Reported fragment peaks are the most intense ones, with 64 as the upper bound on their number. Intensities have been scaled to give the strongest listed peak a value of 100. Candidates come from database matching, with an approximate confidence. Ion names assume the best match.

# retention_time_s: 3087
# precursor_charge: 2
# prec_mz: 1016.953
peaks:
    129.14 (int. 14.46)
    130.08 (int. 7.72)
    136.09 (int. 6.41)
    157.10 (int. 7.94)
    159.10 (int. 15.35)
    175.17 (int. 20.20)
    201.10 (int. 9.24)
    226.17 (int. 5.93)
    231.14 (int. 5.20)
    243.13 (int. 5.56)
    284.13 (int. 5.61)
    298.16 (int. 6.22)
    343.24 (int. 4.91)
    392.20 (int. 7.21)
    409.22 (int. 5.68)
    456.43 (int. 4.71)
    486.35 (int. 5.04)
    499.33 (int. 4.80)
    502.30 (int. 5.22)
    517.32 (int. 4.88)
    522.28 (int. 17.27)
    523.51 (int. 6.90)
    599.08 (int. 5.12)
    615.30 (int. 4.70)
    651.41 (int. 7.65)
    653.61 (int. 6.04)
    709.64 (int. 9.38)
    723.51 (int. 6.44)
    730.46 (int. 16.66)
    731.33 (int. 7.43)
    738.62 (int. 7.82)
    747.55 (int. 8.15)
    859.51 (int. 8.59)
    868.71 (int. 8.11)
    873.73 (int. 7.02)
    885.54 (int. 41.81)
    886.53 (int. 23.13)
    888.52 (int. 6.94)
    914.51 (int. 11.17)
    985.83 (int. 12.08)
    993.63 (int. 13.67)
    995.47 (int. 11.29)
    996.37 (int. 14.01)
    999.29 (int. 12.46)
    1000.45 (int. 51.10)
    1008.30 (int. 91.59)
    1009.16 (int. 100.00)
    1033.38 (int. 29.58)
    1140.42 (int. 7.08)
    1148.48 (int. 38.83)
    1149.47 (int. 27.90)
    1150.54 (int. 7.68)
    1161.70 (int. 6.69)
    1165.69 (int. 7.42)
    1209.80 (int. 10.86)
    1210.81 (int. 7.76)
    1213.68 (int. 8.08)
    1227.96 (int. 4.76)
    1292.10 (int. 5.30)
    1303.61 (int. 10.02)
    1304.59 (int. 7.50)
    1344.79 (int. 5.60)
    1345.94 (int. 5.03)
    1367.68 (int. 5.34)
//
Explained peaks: 175.17 is y1, 409.22 is y3, 522.28 is y4, 651.41 is y5, 885.54 is y7, 1000.45 is y8, 1303.61 is y11, 343.24 is b2, 730.46 is b6, 1033.38 is b9, 1148.48 is b10, 157.10 is y1-H2O, 392.20 is y3-NH3, 129.14 is a1, 1008.30 is precursor-H2O^2, 159.10 is W immonium, 731.33 is b6 M+1, 886.53 is y7 M+1, 1149.47 is b10 M+1, 1304.59 is y11 M+1
Proposed peptides:
1. RWSGNESTDDFSELSFR, 99%
Share of listed intensity explained: 52% | Neutral mass: 2031.891 Da | Order taken from the database: R1-W2, S3-E6, S7-D9, F11-S12, S15-F16

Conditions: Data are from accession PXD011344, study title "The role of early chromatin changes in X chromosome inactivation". Source species: Mus musculus. The sample: strain: TX1072 female embryonic stem cell line or derived clone; material: embryonic stem cell nuclear extract; extract: anti-FLAG immunoprecipitation, on-bead digest. The sample was digested using trypsin. For these measurements the instrument was Orbitrap Fusion and fragmentation was done by HCD. Expect fragment mass errors of up to 0.5 m/z.